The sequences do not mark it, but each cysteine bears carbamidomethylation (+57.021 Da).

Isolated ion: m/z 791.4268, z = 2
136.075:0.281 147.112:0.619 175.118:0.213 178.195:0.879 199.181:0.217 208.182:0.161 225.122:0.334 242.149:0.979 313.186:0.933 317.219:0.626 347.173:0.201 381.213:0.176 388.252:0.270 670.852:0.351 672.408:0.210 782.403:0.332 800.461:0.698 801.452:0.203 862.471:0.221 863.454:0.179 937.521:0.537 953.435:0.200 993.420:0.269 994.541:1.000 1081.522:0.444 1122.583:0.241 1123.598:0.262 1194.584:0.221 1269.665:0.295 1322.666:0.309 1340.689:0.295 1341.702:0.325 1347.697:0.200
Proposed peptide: LQAFQGHGAGNLAGLK
Match probability: 0.99
Elemental formula: C70H112N22O20; Error: -2.1 ppm; Intensity explained: 73%; Organism: Homo sapiens; Neutral mass: 1580.839 Da; Peptide ends: one end was not made by the enzyme
Fragment assignments: y1 at 147.112; y3 at 317.219; y4 at 388.252; y7 at 672.408; y9 at 800.461; y10 at 937.521; y11 at 994.541; y12 at 1122.583; y13 at 1269.665; y14 at 1340.689; y14^2+ at 670.852; b2 at 242.149; b3 at 313.186; b7 at 782.403; b11 at 1081.522; b12 at 1194.584; b14 at 1322.666; b2-NH3 at 225.122; QAF internal at 347.173; y14 iso1 at 1341.702

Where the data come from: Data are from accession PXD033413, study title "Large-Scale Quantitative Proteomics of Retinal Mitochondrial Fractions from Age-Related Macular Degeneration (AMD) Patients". The sample under study is from Homo sapiens. The sample: material: retinal pigment epithelium, organelle-enriched fraction; clinical group: no AMD (Minnesota Grading System stage 1). Digestion of the proteins employed trypsin. Instrument of acquisition: Orbitrap Fusion Lumos.